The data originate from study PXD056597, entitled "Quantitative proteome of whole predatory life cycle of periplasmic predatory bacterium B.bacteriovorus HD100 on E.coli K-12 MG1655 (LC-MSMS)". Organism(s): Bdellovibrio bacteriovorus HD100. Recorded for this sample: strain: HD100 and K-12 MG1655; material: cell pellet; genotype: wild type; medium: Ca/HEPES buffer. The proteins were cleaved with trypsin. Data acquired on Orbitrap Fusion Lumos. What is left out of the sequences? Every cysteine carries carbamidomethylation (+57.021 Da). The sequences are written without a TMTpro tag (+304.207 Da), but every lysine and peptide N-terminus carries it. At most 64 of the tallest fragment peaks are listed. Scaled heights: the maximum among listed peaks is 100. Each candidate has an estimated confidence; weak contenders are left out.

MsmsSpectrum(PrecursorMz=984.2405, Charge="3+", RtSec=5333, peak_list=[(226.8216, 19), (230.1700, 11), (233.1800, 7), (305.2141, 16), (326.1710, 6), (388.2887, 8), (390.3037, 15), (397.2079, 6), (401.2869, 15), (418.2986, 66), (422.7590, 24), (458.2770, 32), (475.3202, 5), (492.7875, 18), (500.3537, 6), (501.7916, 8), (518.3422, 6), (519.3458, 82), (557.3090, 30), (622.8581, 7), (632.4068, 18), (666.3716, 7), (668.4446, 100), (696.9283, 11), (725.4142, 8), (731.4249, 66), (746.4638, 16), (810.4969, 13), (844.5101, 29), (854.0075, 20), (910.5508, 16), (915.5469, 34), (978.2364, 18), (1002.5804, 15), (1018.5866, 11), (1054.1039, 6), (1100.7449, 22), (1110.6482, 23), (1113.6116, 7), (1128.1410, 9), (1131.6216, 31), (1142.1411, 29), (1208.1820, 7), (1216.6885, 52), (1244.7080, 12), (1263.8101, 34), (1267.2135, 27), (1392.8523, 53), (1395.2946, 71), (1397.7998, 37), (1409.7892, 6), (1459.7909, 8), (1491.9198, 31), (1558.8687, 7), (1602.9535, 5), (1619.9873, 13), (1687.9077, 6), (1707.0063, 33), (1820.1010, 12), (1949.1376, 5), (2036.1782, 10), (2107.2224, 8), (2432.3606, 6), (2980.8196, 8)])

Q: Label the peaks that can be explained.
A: 401.2869: y3 +LLR, 500.3537: y4 +V, 668.4446: y6 +PA, 1100.7449: y7 +K, 1263.8101: y8 +Y, 632.4068: y8 2+, 1392.8523: y9 +E, 696.9283: y9 2+, 1491.9198: y10 +V, 746.4638: y10 2+, 1619.9873: y11 +Q, 810.4969: y11 2+, 1707.0063: y12 +S, 854.0075: y12 2+, 1820.1010: y13 +L, 910.5508: y13 2+, 1949.1376: y14 +E, 2036.1782: y15 +S, 1018.5866: y15 2+, 2107.2224: y16 +A, 1054.1039: y16 2+, 1110.6482: y17 2+ +L, 2432.3606: y19 +PD, 1216.6885: y19 2+, 1267.2135: y20 2+ +T, 418.2986: b1 +L, 519.3458: b2 +T, 731.4249: b4 +PD, 844.5101: b5 +L, 915.5469: b6 +A, 1002.5804: b7 +S, 1131.6216: b8 +E, 1244.7080: b9 +L, 1459.7909: b11 +SQ, 1558.8687: b12 +V, 1687.9077: b13 +E, 1142.1411: b15 2+ +YK, 1602.9535: y11-NH3, 1208.1820: y19-NH3 2+, 1113.6116: b8-H2O, 390.3037: a1, 978.2364: prec-H2O 3+, 326.1710: internal-PDL, 397.2079: internal-PDLA, 725.4142: internal-EYK, 305.2141: intact tag

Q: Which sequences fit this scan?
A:
#1 LTPDLASELSQVEYKPAVLLR | 99%

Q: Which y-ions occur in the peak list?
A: y3, y4, y6, y7, y8, y9, y10, y11, y12, y13, y14, y15, y16, y17, y19 and y20.